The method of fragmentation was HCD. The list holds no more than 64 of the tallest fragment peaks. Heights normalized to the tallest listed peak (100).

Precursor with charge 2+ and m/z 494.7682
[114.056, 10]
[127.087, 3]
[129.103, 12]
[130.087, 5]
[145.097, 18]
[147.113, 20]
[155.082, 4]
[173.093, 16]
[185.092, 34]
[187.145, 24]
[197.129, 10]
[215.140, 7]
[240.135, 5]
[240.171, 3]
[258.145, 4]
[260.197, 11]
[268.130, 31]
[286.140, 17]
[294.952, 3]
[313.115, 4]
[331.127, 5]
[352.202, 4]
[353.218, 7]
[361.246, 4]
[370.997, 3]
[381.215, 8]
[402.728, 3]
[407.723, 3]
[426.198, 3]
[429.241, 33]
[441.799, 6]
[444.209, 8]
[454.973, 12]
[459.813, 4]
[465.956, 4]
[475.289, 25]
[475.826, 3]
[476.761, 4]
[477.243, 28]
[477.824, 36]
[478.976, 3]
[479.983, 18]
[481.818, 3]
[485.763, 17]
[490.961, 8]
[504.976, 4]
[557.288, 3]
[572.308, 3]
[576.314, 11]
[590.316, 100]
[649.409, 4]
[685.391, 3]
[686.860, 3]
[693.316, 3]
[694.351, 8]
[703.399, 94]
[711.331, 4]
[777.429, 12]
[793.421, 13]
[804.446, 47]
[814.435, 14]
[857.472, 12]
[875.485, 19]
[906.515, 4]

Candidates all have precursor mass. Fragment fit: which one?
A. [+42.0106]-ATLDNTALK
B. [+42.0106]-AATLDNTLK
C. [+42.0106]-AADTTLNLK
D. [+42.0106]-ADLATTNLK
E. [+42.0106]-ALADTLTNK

B fits best. How many b and y ions does each candidate match? 4 for A, 13 for B, 7 for C, 5 for D and 4 for E.

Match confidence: secure, 99%
Ions assigned:
m/z 114.056: b1
m/z 129.103: y1-H2O
m/z 130.087: y1-NH3
m/z 145.097: AT-CO internal
m/z 147.113: y1
m/z 155.082: AT-H2O internal
m/z 173.093: AT internal
m/z 185.092: b2
m/z 187.145: TL-CO internal
m/z 197.129: TL-H2O internal
m/z 215.140: TL internal
m/z 258.145: a3
m/z 260.197: y2
m/z 268.130: b3-H2O
m/z 286.140: b3
m/z 313.115: DNT-H2O internal
m/z 331.127: DNT internal
m/z 352.202: y6²⁺
m/z 361.246: y3
m/z 381.215: b4-H2O
m/z 402.728: y7²⁺
m/z 429.241: y8-H2O²⁺
m/z 444.209: TLDN internal
m/z 475.289: y4
m/z 485.763: prec-H2O²⁺
m/z 572.308: y5-H2O
m/z 590.316: y5
m/z 685.391: y6-H2O
m/z 703.399: y6
m/z 711.331: b7-H2O
m/z 804.446: y7
m/z 857.472: y8-H2O
m/z 875.485: y8